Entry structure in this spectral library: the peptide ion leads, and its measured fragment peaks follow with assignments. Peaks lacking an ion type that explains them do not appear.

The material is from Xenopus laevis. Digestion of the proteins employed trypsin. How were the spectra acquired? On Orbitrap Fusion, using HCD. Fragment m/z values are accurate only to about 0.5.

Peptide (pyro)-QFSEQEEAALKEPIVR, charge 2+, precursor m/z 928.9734
175.1 : 4539 [y1]
457.1 : 2680 [b4-H2O]
475.1 : 3246 [b4]
484.2 : 9015 [y4]
603.1 : 3066 [b5]
613.2 : 5681 [y5]
691.9 : 2409 [y12++]
732.2 : 3668 [b6]
741.4 : 3740 [y6]
747.6 : 2680 [y13-H2O++]
854.6 : 4148 [y7]
925.5 : 4481 [y8]
996.5 : 4966 [y9]
1098.5 : 2509 [b10-H2O]
1125.5 : 5724 [y10]
1126.5 : 3757 [y10 M+1]
1227.4 : 9999 [b11-NH3]
1228.5 : 5997 [b11-NH3 M+1]
1583.7 : 2254 [b14]
P(correct): 0.99

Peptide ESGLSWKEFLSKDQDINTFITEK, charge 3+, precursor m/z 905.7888
129.1 : 9999 [y1-H2O]
147.1 : 3732 [y1]
274.1 : 3677 [b3]
276.1 : 3948 [y2]
359.1 : 2927 [y3-H2O or a4]
377.2 : 6759 [y3]
456.1 : 3612 [b5-H2O]
637.3 : 3182 [y5]
754.2 : 3779 [b13++]
769.7 : 2604 [y13++]
777.1 : 3493 [y19+++]
852.2 : 4786 [y7]
866.8 : 3101 [b15-H2O++]
964.4 : 3210 [y16++]
965.4 : 5013 [y8]
1028.7 : 4617 [y17++]
1064.4 : 2414 [b9]
1080.4 : 5250 [y9]
1121.7 : 2815 [y18++]
1165.3 : 6513 [y19++]
1250.2 : 2808 [y21++]
1285.2 : 2488 [b22++]
1323.5 : 4888 [y11]
1324.5 : 2778 [y11 M+1]
P(correct): 0.99

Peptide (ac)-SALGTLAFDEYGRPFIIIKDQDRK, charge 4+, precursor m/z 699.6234
129.1 : 1993 [y1-H2O]
136.1 : 2480 [imm. Y]
183.0 : 6699 [b2-H2O]
286.1 : 1854 [a3 or y2-NH3]
303.2 : 1783 [y2]
314.2 : 3947 [b3]
343.1 : 1788 [a4]
371.1 : 1810 [b4]
546.3 : 1710 [y4]
661.3 : 2746 [y5]
714.2 : 3000 [y17+++]
737.9 : 6816 [y18+++]
775.3 : 2297 [a8 or y19+++]
789.3 : 2575 [y6]
828.2 : 8359 [y21+++]
875.0 : 2491 [y14++]
902.4 : 1881 [y7]
939.6 : 4460 [y15++]
997.1 : 6996 [y16++]
1070.6 : 9999 [y17++]
1106.1 : 7538 [y18++]
P(correct): 0.99